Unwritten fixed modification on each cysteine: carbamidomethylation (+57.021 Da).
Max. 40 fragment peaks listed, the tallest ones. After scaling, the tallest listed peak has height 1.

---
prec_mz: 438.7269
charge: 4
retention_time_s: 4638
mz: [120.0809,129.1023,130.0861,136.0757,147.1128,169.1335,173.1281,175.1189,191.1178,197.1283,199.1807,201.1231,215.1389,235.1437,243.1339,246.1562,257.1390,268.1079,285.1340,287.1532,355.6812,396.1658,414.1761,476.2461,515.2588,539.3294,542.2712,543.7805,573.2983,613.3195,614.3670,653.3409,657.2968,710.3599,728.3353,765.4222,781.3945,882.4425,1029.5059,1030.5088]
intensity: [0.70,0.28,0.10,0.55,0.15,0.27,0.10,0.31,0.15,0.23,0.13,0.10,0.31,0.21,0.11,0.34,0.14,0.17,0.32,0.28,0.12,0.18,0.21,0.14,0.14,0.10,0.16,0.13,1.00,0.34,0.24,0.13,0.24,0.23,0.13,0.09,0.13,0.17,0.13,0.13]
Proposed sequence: LEFHPVFTAHPTEAR (almost certain, 99%)
Chemical formula: C81H118N22O22; Monoisotopic mass: 1750.8791 Da; Explained intensity: 67%; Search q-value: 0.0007; Neutral mass: 1750.878 Da; Specificity: one end was not made by the enzyme; Residues whose order the peaks leave open: L1-E2, F3-H4, P5-V6, T12-E13
Fragment annotation: 573.2983 is y5, 120.0809 is immonium F, 246.1562 is y2, 613.3195 is y11++, 285.1340 is internal FH, 175.1189 is y1, 215.1389 is a2, 287.1532 is y5++, 169.1335 is internal PV-CO, 197.1283 is internal PV, 710.3599 is y6, 414.1761 is internal EFH, 396.1658 is internal EFH-H2O, 882.4425 is y8, 515.2588 is y9++, 476.2461 is y4, 257.1390 is internal FH-CO, 781.3945 is y7, 1030.5088 is y9 13C, 653.3409 is internal PVFTAH, 1029.5059 is y9, 355.6812 is y6++, 243.1339 is b2

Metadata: Sample conditions: organism: human gut microbiota; material: fecal microbes (stool). Peptides were produced with trypsin as the protease. Instrument: Orbitrap Fusion (fragmentation by HCD).